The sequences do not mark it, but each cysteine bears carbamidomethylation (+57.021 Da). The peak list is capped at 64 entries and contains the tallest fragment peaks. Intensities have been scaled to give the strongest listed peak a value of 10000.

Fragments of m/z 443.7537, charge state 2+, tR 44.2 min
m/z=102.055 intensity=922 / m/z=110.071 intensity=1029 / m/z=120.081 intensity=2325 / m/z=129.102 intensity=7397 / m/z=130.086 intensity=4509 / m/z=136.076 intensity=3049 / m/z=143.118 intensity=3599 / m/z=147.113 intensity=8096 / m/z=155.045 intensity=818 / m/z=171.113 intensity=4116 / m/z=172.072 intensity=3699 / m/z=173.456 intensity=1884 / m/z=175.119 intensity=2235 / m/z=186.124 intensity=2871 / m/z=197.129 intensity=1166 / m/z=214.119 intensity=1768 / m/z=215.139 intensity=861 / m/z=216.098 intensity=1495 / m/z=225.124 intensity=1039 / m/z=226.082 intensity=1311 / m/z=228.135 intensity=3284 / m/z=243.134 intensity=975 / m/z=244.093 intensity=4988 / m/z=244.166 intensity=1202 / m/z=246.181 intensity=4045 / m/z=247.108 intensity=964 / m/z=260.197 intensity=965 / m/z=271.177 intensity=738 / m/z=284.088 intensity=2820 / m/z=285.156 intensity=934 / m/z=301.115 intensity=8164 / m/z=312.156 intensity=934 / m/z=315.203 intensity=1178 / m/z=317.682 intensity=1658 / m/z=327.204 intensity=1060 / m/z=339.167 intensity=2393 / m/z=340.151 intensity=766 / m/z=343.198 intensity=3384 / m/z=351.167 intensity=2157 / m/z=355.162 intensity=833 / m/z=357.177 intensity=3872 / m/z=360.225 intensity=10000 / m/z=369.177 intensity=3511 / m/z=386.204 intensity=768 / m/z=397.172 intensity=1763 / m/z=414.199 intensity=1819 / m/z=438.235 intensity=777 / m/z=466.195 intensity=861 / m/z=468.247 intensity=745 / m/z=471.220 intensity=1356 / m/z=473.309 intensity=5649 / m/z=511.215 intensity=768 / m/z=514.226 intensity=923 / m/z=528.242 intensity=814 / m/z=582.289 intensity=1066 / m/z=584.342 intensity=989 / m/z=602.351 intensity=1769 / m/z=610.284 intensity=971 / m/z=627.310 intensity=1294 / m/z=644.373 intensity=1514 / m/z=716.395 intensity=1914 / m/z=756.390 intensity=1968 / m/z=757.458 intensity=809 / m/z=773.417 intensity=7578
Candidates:
- LGNEINVK: very high, 99%
Modifications: none
Molecular formula: C38H67N11O13
Protein: Efflux transporter, RND family, MFP subunit (HMPREF0397_1743, D5REV8)
Protein positions: 232-239
Organism: Fusobacterium nucleatum
Measured neutral mass: 885.493 Da
Matched peaks: Imm-E (102.055), y1-H2O (129.102), y1-NH3 (130.086), a2 (143.118), y1 (147.113), b2 (171.113), GN internal (172.072), NV-CO internal (186.124), NV internal (214.119), EI-CO internal (215.139), NE-CO internal (216.098), EI-H2O internal (225.124), NE-H2O internal (226.082), IN internal (228.135), EI internal (243.134), NE internal (244.093), y2 (246.181), b3 (285.156), GNE internal (301.115), INV internal (327.204), NEI-H2O internal (339.167), y3-NH3 (343.198), NEI internal (357.177), y3 (360.225), a4 (386.204), b4-NH3 (397.172), b4 (414.199), NEIN internal (471.220), y4 (473.309), y5-H2O (584.342), y5 (602.351), y6 (716.395), y7-NH3 (756.390), y7 (773.417)

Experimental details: The sample derives from Fusobacterium nucleatum subsp. nucleatum ATCC 23726. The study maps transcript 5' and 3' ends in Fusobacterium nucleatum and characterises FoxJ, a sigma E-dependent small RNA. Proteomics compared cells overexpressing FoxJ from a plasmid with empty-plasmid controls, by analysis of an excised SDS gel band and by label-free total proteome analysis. Recorded for this sample: strain: ATCC 23726; material: cells; genome: NZ_CP028109.1. The protease used was trypsin. Recorded with HCD fragmentation (instrument: Orbitrap Fusion).